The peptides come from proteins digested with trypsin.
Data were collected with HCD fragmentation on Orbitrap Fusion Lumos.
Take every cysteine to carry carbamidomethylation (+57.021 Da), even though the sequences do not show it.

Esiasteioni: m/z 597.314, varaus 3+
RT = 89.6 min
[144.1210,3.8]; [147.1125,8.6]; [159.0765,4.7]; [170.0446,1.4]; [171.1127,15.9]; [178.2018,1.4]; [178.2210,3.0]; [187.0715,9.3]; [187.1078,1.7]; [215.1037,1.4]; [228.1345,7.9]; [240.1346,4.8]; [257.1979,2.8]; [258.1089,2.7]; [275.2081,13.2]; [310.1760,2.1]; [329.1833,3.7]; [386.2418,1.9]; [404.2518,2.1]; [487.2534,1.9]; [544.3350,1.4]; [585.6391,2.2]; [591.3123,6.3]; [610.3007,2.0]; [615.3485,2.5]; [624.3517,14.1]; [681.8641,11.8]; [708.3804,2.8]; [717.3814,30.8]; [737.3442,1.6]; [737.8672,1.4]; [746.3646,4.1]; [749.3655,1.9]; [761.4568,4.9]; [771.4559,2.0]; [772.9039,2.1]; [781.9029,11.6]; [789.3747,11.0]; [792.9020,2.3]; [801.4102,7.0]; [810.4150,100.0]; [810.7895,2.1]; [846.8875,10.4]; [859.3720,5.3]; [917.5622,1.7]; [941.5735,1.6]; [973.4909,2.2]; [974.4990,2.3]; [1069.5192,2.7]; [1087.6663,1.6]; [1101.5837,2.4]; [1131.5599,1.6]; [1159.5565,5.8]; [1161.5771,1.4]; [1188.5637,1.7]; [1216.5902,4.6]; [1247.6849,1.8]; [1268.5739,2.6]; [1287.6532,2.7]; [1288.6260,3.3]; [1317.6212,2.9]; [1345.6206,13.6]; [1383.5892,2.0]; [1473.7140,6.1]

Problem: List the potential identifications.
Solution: GLGEADCGLRPLFEKK
Estimated probability: 99%

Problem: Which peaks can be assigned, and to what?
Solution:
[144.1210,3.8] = unassigned; [147.1125,8.6] = y_1; [159.0765,4.7] = int. GE-CO; [170.0446,1.4] = unassigned; [171.1127,15.9] = b_2; [178.2018,1.4] = unassigned; [178.2210,3.0] = unassigned; [187.0715,9.3] = int. GE; [187.1078,1.7] = unassigned; [215.1037,1.4] = unassigned; [228.1345,7.9] = b_3; [240.1346,4.8] = unassigned; [257.1979,2.8] = y_2-H2O; [258.1089,2.7] = int. GEA; [275.2081,13.2] = y_2; [310.1760,2.1] = unassigned; [329.1833,3.7] = unassigned; [386.2418,1.9] = y_3-H2O; [404.2518,2.1] = y_3; [487.2534,1.9] = int. PLFE; [544.3350,1.4] = y_9++; [585.6391,2.2] = unassigned; [591.3123,6.3] = p-H2O+++; [610.3007,2.0] = unassigned; [615.3485,2.5] = y_10-H2O++; [624.3517,14.1] = y_10++; [681.8641,11.8] = y_11++; [708.3804,2.8] = y_12-H2O++; [717.3814,30.8] = y_12++; [737.3442,1.6] = unassigned; [737.8672,1.4] = unassigned; [746.3646,4.1] = unassigned; [749.3655,1.9] = b_14-H2O++; [761.4568,4.9] = y_6; [771.4559,2.0] = unassigned; [772.9039,2.1] = y_13-H2O++; [781.9029,11.6] = y_13++; [789.3747,11.0] = unassigned; [792.9020,2.3] = unassigned; [801.4102,7.0] = y_14-H2O++; [810.4150,100.0] = y_14++; [810.7895,2.1] = unassigned; [846.8875,10.4] = unassigned; [859.3720,5.3] = unassigned; [917.5622,1.7] = y_7; [941.5735,1.6] = unassigned; [973.4909,2.2] = unassigned; [974.4990,2.3] = unassigned; [1069.5192,2.7] = unassigned; [1087.6663,1.6] = y_9; [1101.5837,2.4] = unassigned; [1131.5599,1.6] = unassigned; [1159.5565,5.8] = unassigned; [1161.5771,1.4] = unassigned; [1188.5637,1.7] = unassigned; [1216.5902,4.6] = unassigned; [1247.6849,1.8] = y_10; [1268.5739,2.6] = unassigned; [1287.6532,2.7] = unassigned; [1288.6260,3.3] = unassigned; [1317.6212,2.9] = unassigned; [1345.6206,13.6] = unassigned; [1383.5892,2.0] = unassigned; [1473.7140,6.1] = unassigned

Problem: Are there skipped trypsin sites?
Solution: 1, namely after K15.

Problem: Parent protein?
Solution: Prothrombin (F2, A0A5F8AUQ8), residues 374 to 389 (other genes whose proteins hold it: 1).

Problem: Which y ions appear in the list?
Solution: y1, y2, y3, y6, y7, y9, y10, y11, y12, y13 and y14.